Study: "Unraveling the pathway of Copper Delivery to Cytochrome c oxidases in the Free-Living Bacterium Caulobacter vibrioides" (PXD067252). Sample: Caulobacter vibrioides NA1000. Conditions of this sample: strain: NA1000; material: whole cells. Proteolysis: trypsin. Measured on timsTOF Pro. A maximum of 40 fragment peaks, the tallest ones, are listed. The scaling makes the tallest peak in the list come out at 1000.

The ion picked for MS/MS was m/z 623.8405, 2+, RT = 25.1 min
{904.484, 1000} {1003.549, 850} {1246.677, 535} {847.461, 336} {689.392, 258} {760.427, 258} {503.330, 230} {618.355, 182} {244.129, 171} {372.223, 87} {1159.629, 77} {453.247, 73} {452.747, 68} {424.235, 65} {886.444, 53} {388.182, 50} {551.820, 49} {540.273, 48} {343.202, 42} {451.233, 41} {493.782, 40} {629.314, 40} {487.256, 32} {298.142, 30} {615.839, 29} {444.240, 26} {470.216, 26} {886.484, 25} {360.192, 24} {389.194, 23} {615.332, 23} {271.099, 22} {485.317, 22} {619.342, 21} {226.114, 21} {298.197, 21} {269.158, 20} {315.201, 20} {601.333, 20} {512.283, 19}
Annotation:
y(4) 503.330
y(5) +D 618.355
y(6) +A 689.392
y(7) +A 760.427
y(8) +S 847.461
y(8)²⁺ 424.235
y(9) +G 904.484
y(9)²⁺ 452.747
y(10) +V 1003.549
y(11)²⁺ +V 551.820
y(12) +G 1159.629
b(3) +SGV 244.129
b(4) +V 343.202
b(6) +GS 487.256
y(4)-H2O 485.317
y(5)-NH3 601.333
y(9)-H2O 886.484
b(3)-H2O 226.114
b(7)-H2O 540.273
a(4) 315.201
prec-NH3²⁺ 615.332
prec 1246.677
y(9)²⁺ M+1 453.247
prec-NH3²⁺ M+1 615.839
Best match: SGVVGSAADSLKR
Confidence: 99%
PTMs: none; Chemical formula: C51H91N17O19; Explained intensity: 89%; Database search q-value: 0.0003; Protein match: PspA/IM30 family regulatory protein (CCNA_02447, A0A0H3CC43); Precursor neutral mass: 1245.666 Da; Residues the ladder does not order: S10-R13